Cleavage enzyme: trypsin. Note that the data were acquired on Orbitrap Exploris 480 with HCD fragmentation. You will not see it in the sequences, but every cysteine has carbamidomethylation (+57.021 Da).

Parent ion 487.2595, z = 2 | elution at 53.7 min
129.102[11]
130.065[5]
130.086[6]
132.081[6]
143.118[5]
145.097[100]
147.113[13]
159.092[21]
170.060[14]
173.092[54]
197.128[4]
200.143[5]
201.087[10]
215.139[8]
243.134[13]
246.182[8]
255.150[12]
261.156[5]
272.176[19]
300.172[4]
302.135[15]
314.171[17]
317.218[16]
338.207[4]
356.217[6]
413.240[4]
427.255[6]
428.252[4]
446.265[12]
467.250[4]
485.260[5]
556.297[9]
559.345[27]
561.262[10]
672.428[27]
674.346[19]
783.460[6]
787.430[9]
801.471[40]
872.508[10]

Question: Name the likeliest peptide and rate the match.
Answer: WLIDNANK
Est. probability: 99%

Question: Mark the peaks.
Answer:
ion	m/z
y1	147.113
y2	261.156
y5	561.262
y6	674.346
y7	787.430
b2	300.172
y1-H2O	129.102
y1-NH3	130.086
a2	272.176
immonium W	159.092
Likely co-fragmented peptide: TAEILEAVK, 2+, precursor 487.28. Ions: b2 173.092, y2 246.182, b3 302.135, y3 317.218, y5 559.345, y6 672.428, y7 801.471, y8 872.508